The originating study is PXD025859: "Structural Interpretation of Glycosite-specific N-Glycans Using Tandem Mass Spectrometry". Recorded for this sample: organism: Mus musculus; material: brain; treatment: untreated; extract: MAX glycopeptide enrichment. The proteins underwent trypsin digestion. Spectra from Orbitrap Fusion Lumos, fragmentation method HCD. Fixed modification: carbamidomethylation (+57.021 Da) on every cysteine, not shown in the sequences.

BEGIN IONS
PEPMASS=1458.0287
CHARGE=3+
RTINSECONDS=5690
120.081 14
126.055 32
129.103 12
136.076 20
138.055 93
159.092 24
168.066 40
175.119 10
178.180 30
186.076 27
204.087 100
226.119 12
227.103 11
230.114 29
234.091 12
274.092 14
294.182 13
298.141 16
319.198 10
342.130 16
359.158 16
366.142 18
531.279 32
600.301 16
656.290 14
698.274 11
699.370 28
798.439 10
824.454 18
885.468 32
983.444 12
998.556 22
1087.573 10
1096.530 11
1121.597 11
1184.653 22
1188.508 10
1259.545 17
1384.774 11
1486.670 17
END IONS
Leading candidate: TQEPAEPQKDELLGFTDQSFSPEDAESLSVLSVVS(ph)PDTAK, probability 90%
Elemental formula: C186H292N45O74P
Bond coverage: 8 of 39
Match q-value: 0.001
From protein: Microtubule-associated protein 1A (Map1a, Q9QYR6)
Location: 1113-1152
Species: Mus musculus
Fragment matches: 531.28 (y5), 885.47 (y9-H3PO4), 230.11 (b2), 699.37 (y7-H3PO4), 998.56 (y10-H3PO4), 1184.65 (y12-H3PO4), 366.14 (internal VVS(ph)), 600.30 (y6-H3PO4), 298.14 (internal EPA), 359.16 (b3), 342.13 (b3-NH3), 120.08 (immonium F), 656.29 (b6), 129.10 (y1-H2O), 983.44 (y9), 1096.53 (y10), 698.27 (y6), 1384.77 (y14-H3PO4), 319.20 (y3), 798.44 (y8-H3PO4)